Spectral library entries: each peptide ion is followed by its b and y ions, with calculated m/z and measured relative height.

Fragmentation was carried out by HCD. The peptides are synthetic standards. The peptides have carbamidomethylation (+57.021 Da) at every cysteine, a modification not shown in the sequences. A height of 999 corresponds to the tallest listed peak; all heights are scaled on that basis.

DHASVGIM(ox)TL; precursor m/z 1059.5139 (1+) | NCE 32
253.09 704 b2
324.13 926 b3
380.18 268 y3
411.16 733 b4
510.23 345 b5
567.25 999 b6
680.34 705 b7
736.39 93 y7
827.37 204 b8

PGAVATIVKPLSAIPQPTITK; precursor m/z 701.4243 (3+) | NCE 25
147.11 23 y1
155.08 76 b2
226.12 216 b3
248.16 51 y2
325.19 262 b4
361.24 11 y3
392.73 438 y7^2
396.22 202 b5
449.27 32 y8^2
467.79 16 b10^2
497.27 96 b6
524.33 28 b11^2
559.34 131 y5
567.85 16 b12^2
603.37 173 b13^2
633.38 118 y12^2
659.91 341 b14^2
687.40 25 y6
697.42 89 y13^2
708.43 10 b15^2
709.42 264 b8
746.96 86 y14^2
772.46 19 b16^2
784.46 999 y7
803.50 67 y15^2
837.52 45 b9
854.02 215 y16^2
889.54 330 y17^2
897.54 56 y8
939.08 86 y18^2
968.58 40 y9
974.60 55 y19^2
1003.11 85 y20^2
1055.61 50 y10
1205.73 52 b13
1265.75 104 y12
1318.81 94 b14
1393.84 8 y13

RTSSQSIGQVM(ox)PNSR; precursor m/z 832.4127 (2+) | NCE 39
175.12 990 y1
262.15 156 y2
409.21 84 b8^2
432.22 81 b4
473.24 999 b9^2
473.25 999 y4
647.31 289 b6
760.39 313 b7
817.42 275 b8
945.47 769 b9
1044.54 704 b10
1191.58 99 b11

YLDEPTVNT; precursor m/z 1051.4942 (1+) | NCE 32
234.11 198 y2
277.15 334 b2
333.18 136 y3
392.18 730 b3
434.22 43 y4
521.22 321 b4
531.28 999 y5
618.28 34 b5
719.32 84 b6
818.39 75 b7